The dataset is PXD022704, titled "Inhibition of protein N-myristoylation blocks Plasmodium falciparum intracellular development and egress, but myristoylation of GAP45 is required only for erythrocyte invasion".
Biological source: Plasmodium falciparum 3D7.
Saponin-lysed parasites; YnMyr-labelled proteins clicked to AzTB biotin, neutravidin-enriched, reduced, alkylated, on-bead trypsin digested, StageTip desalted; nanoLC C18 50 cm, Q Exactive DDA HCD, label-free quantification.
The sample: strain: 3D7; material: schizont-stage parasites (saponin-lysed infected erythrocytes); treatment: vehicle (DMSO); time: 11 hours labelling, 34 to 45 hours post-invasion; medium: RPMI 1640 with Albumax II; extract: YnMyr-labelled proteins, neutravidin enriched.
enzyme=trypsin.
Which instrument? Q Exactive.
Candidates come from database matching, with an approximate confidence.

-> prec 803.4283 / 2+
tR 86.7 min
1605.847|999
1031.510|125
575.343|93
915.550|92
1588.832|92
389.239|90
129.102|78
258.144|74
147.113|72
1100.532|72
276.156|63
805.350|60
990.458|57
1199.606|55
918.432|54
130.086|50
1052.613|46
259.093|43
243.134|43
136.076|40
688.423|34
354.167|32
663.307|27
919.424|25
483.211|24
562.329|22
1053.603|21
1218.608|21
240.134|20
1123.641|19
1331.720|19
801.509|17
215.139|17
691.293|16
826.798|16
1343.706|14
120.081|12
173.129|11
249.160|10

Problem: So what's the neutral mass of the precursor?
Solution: Result 1604.842 Da; calc: (m/z − 1.00728) × 2.

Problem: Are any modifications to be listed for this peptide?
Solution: Yes. The peptide carries the following: cyclisation to pyroglutamate on the N-terminus.

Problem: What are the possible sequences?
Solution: (-17.03)-QLEEAHNLISVLEK
Estimated confidence: very strong, 99%

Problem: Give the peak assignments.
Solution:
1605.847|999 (precursor+)
1031.510|125 (b(9)+)
575.343|93 (y(5)+)
915.550|92 (y(8)+)
1588.832|92 (unknown)
389.239|90 (y(3)+)
129.102|78 (y(1)-H2O+)
258.144|74 (y(2)-H2O+)
147.113|72 (y(1)+)
1100.532|72 (b(10)-H2O+)
276.156|63 (y(2)+)
805.350|60 (b(7)+)
990.458|57 (unknown)
1199.606|55 (b(11)-H2O+)
918.432|54 (b(8)+)
130.086|50 (y(1)-NH3+)
1052.613|46 (y(9)+)
259.093|43 (int EE)
243.134|43 (int LE)
136.076|40 (unknown)
688.423|34 (y(6)+)
354.167|32 (b(3)+)
663.307|27 (unknown)
919.424|25 (unknown)
483.211|24 (b(4)+)
562.329|22 (y(10)++)
1053.603|21 (unknown)
1218.608|21 (unknown)
240.134|20 (unknown)
1123.641|19 (y(10)+)
1331.720|19 (unknown)
801.509|17 (y(7)+)
215.139|17 (int LE-CO)
691.293|16 (unknown)
826.798|16 (unknown)
1343.706|14 (unknown)
120.081|12 (unknown)
173.129|11 (unknown)
249.160|10 (unknown)